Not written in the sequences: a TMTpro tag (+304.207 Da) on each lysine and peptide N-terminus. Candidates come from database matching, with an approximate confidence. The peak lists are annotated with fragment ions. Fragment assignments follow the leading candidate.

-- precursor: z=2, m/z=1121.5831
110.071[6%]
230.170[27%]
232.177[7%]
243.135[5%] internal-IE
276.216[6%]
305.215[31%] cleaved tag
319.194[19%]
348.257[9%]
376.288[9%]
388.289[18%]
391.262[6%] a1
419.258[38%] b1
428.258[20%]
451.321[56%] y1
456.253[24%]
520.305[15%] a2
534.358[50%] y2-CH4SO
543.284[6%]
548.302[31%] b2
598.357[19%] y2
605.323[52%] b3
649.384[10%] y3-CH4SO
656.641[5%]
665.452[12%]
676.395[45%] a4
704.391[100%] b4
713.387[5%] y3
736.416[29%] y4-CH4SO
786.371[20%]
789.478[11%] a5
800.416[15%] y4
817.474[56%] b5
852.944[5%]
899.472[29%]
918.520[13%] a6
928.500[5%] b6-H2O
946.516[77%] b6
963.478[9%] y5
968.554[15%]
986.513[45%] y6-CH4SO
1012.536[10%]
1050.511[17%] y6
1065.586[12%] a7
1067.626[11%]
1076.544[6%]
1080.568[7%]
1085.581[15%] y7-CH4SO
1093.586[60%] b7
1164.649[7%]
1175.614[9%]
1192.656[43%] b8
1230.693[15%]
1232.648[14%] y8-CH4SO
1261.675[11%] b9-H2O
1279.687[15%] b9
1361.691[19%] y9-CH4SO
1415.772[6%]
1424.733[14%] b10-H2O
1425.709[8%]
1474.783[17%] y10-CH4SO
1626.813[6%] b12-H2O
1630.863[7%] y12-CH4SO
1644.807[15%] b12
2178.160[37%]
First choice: NEGVIEFVSYSDM[+15.9949]K (99%)
Modifications: oxidation on M13
Formula: C87[13C]14H158N18[15N]4O32S
Calculated monoisotopic mass: 2241.1484 Da
Share of listed intensity explained: 74%
Protein: Serine/arginine-rich splicing factor 4 (Srsf4, Q8VE97)
Location: 141-154
Residues whose order the peaks leave open: none

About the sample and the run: The origin of the sample is Mus musculus. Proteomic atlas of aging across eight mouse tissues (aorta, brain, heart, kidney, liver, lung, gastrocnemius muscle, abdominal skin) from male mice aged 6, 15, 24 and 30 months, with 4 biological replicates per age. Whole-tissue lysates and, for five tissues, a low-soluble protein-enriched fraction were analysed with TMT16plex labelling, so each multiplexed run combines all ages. Recorded for this sample: strain: C57BL/6J; genotype: wild type; mixed in run: ages 6, 15, 24 and 30 months. Peptides were produced with trypsin as the protease. For these measurements the instrument was Orbitrap Fusion Lumos.